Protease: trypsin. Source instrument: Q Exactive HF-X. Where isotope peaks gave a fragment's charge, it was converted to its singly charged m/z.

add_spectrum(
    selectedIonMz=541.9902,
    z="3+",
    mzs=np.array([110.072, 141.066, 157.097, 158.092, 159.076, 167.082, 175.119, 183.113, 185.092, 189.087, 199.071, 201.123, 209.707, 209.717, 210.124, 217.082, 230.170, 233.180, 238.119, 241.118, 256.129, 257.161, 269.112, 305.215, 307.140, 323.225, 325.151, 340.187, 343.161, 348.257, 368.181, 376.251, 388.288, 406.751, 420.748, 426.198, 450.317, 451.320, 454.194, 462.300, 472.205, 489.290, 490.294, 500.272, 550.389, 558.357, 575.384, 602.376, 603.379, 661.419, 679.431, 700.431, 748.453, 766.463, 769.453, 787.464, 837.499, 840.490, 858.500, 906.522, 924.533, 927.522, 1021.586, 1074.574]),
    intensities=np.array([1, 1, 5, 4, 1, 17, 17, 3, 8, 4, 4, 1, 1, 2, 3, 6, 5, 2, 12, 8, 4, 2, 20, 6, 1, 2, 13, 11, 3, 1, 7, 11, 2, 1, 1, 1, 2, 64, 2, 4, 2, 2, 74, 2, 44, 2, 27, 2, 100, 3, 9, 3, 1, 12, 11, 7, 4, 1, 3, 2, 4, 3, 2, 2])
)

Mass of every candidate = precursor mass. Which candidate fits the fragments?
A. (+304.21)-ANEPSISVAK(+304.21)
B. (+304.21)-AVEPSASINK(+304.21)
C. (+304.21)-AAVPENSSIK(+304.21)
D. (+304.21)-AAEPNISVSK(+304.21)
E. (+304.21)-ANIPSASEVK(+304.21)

E = (+304.21)-ANIPSASEVK(+304.21).

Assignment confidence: 0.99
Peaks accounted for:
451.320 y1
550.389 y2
679.431 y3
766.463 y4
837.499 y5
924.533 y6
1021.586 y7
376.251 b1
490.294 b2
603.379 b3
700.431 b4
787.464 b5
858.500 b6
1074.574 b8
661.419 y3-H2O
748.453 y4-H2O
906.522 y6-H2O
769.453 b5-H2O
840.490 b6-H2O
927.522 b7-H2O
348.257 a1
462.300 a2
575.384 a3
141.066 SA-H2O internal
157.097 PS-CO internal
159.076 SA internal
167.082 PS-H2O internal
185.092 PS internal
189.087 SE-CO internal
199.071 SE-H2O internal
217.082 SE internal
238.119 PSA-H2O internal
256.129 PSA internal
343.161 PSAS internal
472.205 PSASE internal
305.215 intact tag